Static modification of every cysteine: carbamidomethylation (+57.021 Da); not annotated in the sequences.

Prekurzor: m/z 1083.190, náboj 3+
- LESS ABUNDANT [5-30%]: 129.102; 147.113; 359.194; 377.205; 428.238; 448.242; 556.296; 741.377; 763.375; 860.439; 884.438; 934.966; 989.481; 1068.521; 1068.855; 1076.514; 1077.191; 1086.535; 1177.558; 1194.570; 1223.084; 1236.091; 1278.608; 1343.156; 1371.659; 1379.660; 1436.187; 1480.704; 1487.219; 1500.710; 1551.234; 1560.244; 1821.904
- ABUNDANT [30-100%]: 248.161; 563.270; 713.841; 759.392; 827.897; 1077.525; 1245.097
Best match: RRDQPLEQSNSDVEITTTTSETPVGEETK
Match confidence: 99%
Other candidates: none
Modifications: none
Formula: C132H219N39O56
Monoisotopic mass: 3246.5488 Da
Intensity explained: 93%
Backbone bonds with an ion: 19 of 28
From protein: Histone-lysine N-methyltransferase SETD5 (SETD5, Q9C0A6)
Fragment annotation: 129.102 (y_1-H2O), 147.113 (y_1), 248.161 (y_2), 359.194 (y_3-H2O), 377.205 (y_3), 428.238 (b_3), 448.242 (b_7²⁺), 556.296 (b_4), 563.270 (y_5), 713.841 (b_12²⁺), 741.377 (y_7-H2O), 759.392 (y_7), 763.375 (b_13²⁺), 827.897 (b_14²⁺), 860.439 (y_8), 884.438 (b_15²⁺), 934.966 (b_16²⁺), 989.481 (y_9), 1076.514 (y_10), 1077.191 (prec-H2O³⁺), 1077.525 (prec-NH3³⁺), 1086.535 (b_19²⁺), 1177.558 (y_11), 1194.570 (b_21²⁺), 1236.091 (b_22-H2O²⁺), 1245.097 (b_22²⁺), 1278.608 (y_12), 1343.156 (b_24²⁺), 1371.659 (b_25²⁺), 1379.660 (y_13), 1436.187 (b_26²⁺), 1480.704 (y_14), 1500.710 (b_27²⁺), 1551.234 (b_28²⁺), 1821.904 (y_17)

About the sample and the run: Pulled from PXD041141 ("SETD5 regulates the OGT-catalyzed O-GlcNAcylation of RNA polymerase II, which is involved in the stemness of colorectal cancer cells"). Source species: Homo sapiens. Sample details: strain: HEK293T; material: cells, anti-FLAG immunoprecipitate (SETD5 gel band); genotype: Flag-SETD5 and OGT overexpression; treatment: Thiamet-G (OGA inhibitor); extract: anti-FLAG immunoprecipitation, in-gel tryptic digest. Proteins were proteolysed with trypsin. Measured on Orbitrap Fusion Lumos (HCD).